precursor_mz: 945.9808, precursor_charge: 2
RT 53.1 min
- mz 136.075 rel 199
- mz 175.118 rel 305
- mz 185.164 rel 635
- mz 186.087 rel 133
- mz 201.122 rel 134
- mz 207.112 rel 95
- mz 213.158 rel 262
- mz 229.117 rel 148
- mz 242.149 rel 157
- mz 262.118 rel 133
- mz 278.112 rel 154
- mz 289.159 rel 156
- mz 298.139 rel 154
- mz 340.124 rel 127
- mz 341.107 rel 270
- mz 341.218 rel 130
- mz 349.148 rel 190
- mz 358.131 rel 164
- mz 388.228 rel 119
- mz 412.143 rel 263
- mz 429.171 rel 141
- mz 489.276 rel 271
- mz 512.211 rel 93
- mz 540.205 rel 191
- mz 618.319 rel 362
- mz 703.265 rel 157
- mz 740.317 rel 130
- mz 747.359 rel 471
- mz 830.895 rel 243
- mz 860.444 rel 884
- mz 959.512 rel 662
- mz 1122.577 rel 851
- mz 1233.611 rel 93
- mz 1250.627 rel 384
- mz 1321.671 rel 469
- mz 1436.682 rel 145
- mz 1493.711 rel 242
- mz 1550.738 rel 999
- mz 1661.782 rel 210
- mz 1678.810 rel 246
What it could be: {"VIQGGDAQYVLEETVNR": "near certain"}
Modified residues: none
Molecular formula: C81H131N23O29
Theoretical neutral mass: 1889.9483 Da
Matched intensity: 80%
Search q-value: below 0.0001
Organism: Phaeodactylum tricornutum
Residues whose order the peaks leave open: V1-I2
Annotated peaks: imm(Y) 136.075, y1 175.118, a2 185.164, int(QG) 186.087, int(TV) 201.122, b2 213.158, int(IQ) 242.149, y2 289.159, b3 341.218, int(QGGD) 358.131, y3 388.228, y4 489.276, y5 618.319, y6 747.359, y15-H2O 2+ 830.895, y7 860.444, y8 959.512, y9 1122.577, y10-NH3 1233.611, y10 1250.627, y11 1321.671, y12 1436.682, y13 1493.711, y14 1550.738, y15-NH3 1661.782, y15 1678.810

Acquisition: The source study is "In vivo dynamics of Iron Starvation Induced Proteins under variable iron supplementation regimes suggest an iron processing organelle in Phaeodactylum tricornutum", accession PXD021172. The origin of the sample is Phaeodactylum tricornutum. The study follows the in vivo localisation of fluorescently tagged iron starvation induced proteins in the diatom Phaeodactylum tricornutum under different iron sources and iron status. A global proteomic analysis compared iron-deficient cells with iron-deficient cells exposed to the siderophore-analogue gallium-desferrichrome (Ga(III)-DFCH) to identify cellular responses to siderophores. Sample conditions: material: cells. Protease for the digest: trypsin. For these measurements the instrument was Q Exactive Plus.